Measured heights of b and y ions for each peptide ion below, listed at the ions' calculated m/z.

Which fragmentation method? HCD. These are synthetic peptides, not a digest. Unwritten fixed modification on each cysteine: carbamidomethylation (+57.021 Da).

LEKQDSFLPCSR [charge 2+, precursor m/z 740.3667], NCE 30
175.119|50 "y1"
243.134|100 "b2"
262.151|30 "y2"
371.229|70 "b3"
422.182|30 "y3"
499.287|160 "b4"
519.234|1000 "y4"
614.314|160 "b5"
619.303|890 "y10^2+"
632.318|250 "y5"
683.825|160 "y11^2+"
701.346|80 "b6"
779.387|190 "y6"
848.415|80 "b7"
866.419|390 "y7"
961.499|160 "b8"
981.446|660 "y8"
1109.504|660 "y9"
1237.599|90 "y10"

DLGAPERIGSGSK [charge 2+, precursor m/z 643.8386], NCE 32
147.113|85 "y1"
229.118|298 "b2"
234.145|53 "y2"
286.140|830 "b3"
291.166|43 "y3"
357.177|128 "b4"
378.198|32 "y4"
435.220|64 "y5"
465.754|532 "y9^2+"
501.272|160 "y10^2+"
529.783|383 "y11^2+"
548.304|32 "y6"
586.325|340 "y12^2+"
704.405|64 "y7"
739.373|32 "b7"
833.448|43 "y8"
852.457|21 "b8"
909.479|21 "b9"
930.500|1000 "y9"
996.511|21 "b10"
1001.537|74 "y10"
1053.532|43 "b11"
1058.559|394 "y11"
1140.564|53 "b12"

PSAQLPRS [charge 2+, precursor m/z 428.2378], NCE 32
185.092|140 "b2"
256.129|30 "b3"
359.204|190 "y3"
384.188|50 "b4"
472.288|130 "y4"
600.346|150 "y5"
671.383|540 "y6"
758.416|1000 "y7"

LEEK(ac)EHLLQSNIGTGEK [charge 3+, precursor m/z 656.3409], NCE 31
147.113|70 "y1"
243.134|450 "b2"
276.155|20 "y2"
333.177|120 "y3"
372.177|20 "b3"
404.695|70 "b6^2+"
434.225|100 "y4"
461.237|60 "b7^2+"
467.235|20 "y9^2+"
491.246|410 "y5"
517.779|10 "b8^2+"
542.282|10 "b4"
581.809|30 "b9^2+"
604.330|130 "y6"
625.325|30 "b10^2+"
648.849|160 "y12^2+"
682.346|10 "b11^2+"
713.370|60 "y13^2+"
718.373|130 "y7"
798.423|270 "y14^2+"
805.405|390 "y8"
808.384|170 "b6"
846.434|50 "b15^2+"
862.944|1000 "y15^2+"
921.468|160 "b7"
927.466|700 "y16^2+"
933.464|260 "y9"
1034.552|80 "b8"
1046.548|310 "y10"
1159.632|140 "y11"
1162.610|20 "b9"
1296.691|70 "y12"
1363.685|40 "b11"
1425.733|40 "y13"

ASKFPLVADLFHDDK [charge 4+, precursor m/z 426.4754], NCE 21
147.113|30 "y1"
159.076|30 "b2"
262.140|150 "y2"
266.150|130 "b5^2+"
287.171|40 "b3"
320.819|20 "y8^3+"
322.692|80 "b6^2+"
353.842|90 "y9^3+"
372.226|50 "b7^2+"
377.167|50 "y3"
387.693|110 "y6^2+"
423.887|30 "y11^3+"
434.240|200 "b4"
445.206|180 "y7^2+"
480.725|980 "y8^2+"
514.226|90 "y4"
515.608|70 "y13^3+"
530.259|1000 "y9^2+"
531.293|360 "b5"
544.619|170 "y14^3+"
586.801|60 "y10^2+"
635.327|100 "y11^2+"
644.377|410 "b6"
661.294|140 "y5"
708.862|70 "y12^2+"
743.445|20 "b7"
774.378|80 "y6"
889.405|140 "y7"
960.442|90 "y8"

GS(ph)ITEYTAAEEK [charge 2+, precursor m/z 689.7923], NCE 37
147.113|310 "y1"
225.027|50 "b2"
276.155|450 "y2"
405.198|280 "y3"
476.235|730 "y4"
547.272|600 "y5"
648.320|800 "y6"
811.383|1000 "y7"
940.426|650 "y8"
1041.474|980 "y9"

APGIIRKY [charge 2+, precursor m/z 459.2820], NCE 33
169.097|90 "b2"
182.081|30 "y1"
226.119|60 "b3"
310.176|30 "y2"
339.203|10 "b4"
346.726|20 "y5^2+"
375.237|60 "y6^2+"
423.763|1000 "y7^2+"
466.277|60 "y3"
579.361|270 "y4"
692.445|140 "y5"
749.467|900 "y6"
846.520|100 "y7"

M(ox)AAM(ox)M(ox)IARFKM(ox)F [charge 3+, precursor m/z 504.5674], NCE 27
166.086|172 "y1"
219.080|310 "b2"
290.117|103 "b3"
313.122|207 "y2"
408.215|103 "y6^2+"
464.757|138 "y7^2+"
538.275|172 "y8^2+"
600.290|103 "b10^2+"
611.793|483 "y9^2+"
647.311|1000 "y10^2+"
682.830|483 "y11^2+"
744.386|34 "y5"
815.423|69 "y6"
1075.543|34 "y8"